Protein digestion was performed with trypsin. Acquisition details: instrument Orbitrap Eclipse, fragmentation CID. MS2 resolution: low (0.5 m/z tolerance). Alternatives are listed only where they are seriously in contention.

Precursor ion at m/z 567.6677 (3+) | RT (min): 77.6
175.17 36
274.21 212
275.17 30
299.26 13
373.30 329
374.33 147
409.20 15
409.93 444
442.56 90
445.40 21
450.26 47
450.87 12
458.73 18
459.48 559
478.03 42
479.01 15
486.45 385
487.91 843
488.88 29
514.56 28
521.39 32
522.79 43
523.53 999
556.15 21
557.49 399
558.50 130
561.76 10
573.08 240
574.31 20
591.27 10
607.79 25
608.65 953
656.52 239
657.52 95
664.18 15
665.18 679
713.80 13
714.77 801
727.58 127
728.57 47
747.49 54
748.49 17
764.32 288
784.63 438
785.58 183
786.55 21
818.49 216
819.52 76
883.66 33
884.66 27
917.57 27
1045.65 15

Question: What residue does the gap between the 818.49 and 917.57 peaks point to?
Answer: The spacing comes out at 99.08. That corresponds to valine (V), residue mass 99.07.

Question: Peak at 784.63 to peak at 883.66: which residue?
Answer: Observed difference: 99.03. Matching residue: valine (V). Residue mass: 99.07.

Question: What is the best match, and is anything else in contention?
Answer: (+304.21)-TDPEAVGAVALVVR (prob. 0.99)

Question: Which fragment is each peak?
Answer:
175.17 → y1
274.21 → y2
373.30 → y3
486.45 → y4
557.49 → y5
656.52 → y6
727.58 → y7
784.63 → y8
883.66 → y9
442.56 → y9++
478.03 → y10++
521.39 → b2
747.49 → b4
818.49 → b5
409.93 → b5++
917.57 → b6
459.48 → b6++
487.91 → b7++
1045.65 → b8
523.53 → b8++
573.08 → b9++
608.65 → b10++
665.18 → b11++
714.77 → b12++
764.32 → b13++
514.56 → b8-H2O++
558.50 → y5 M+1
657.52 → y6 M+1
728.57 → y7 M+1
748.49 → b4 M+1
785.58 → y8 M+1
819.52 → b5 M+1

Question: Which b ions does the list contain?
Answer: b2, b4, b5, b6, b7, b8, b9, b10, b11, b12 and b13.

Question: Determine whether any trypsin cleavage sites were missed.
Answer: Missed sites: 0.

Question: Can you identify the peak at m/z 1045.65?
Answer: m/z 1045.65 is identified as b8, representing the first 8 residues (TDPEAVGA), charge 1+.